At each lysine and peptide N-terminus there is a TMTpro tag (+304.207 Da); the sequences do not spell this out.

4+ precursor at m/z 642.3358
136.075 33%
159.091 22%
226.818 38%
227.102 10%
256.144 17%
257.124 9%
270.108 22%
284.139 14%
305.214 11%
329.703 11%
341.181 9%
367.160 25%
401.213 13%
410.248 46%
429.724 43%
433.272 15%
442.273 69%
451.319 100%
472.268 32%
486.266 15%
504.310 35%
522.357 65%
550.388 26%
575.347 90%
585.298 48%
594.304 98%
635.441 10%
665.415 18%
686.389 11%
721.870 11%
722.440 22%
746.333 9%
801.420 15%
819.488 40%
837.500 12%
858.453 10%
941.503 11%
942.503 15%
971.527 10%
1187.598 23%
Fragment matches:
ion	m/z
y1+	451.319
y2+	550.388
y3+	665.415
y4+	722.440
y5+	819.488
y5++	410.248
b1+	442.273
b3+	686.389
b4+	801.420
b4++	401.213
b5++	429.724
b6+	971.527
b6++	486.266
b8+	1187.598
b8++	594.304
b8-H2O++	585.298
int(PW-CO)	256.144
int(PGD)	270.108
int(PW)	284.139
Imm-Y	136.075
Imm-W	159.091
whole tag	305.214
Match: HPFDGITDPWYNPGDVK
Conf.: near certain, 99%
Runners-up: -
Elemental formula: C107[13C]14H174N24[15N]4O33
Calculated monoisotopic mass: 2565.3149 Da
Mass error: -0.3 ppm
Cleavages seen: 11 of 16
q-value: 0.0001
Precursor neutral mass: 2565.314 Da
Stretches of unproven order: P2-F3, T7-D8, P9-N12

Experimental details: Proteins were proteolysed with trypsin. MS instrument: Orbitrap Fusion Lumos.